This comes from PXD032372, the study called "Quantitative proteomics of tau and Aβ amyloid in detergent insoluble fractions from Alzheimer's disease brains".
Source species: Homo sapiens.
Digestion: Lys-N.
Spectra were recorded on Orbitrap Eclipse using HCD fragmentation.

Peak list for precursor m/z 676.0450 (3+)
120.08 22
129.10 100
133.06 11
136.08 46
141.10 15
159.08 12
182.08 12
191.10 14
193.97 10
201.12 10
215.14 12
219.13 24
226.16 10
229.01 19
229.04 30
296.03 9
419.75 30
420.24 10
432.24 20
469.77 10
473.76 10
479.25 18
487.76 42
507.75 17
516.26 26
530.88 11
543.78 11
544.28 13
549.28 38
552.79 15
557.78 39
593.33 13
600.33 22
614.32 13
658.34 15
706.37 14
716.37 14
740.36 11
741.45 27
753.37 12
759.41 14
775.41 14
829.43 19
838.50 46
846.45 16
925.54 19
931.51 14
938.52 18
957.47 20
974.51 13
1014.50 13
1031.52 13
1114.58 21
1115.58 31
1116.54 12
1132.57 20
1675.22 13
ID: KKLEEGGPVYSPPAEVVVK (confidence 0.90)
Elemental formula: C93H152N22O28 | Explained intensity: 30% | Backbone bonds with an ion: 6 of 18 | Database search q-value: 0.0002 | Source protein: Mitochondrial proton/calcium exchanger protein (LETM1, O95202) | Location: 132-150 | Protein's organism: Homo sapiens | Measured neutral mass: 2025.113 Da | Stretches of unproven order: L3-P8, P13-K19
Ions assigned: b2^2 = 129.10; immonium Y = 136.08; y8^2 = 419.75; b8^2 = 420.24; b9^2 = 469.77; internal-PPAEVV = 593.33; y7 = 741.45; y8 = 838.50; y9 = 925.54; b18-H2O^2 = 931.51; b9 = 938.52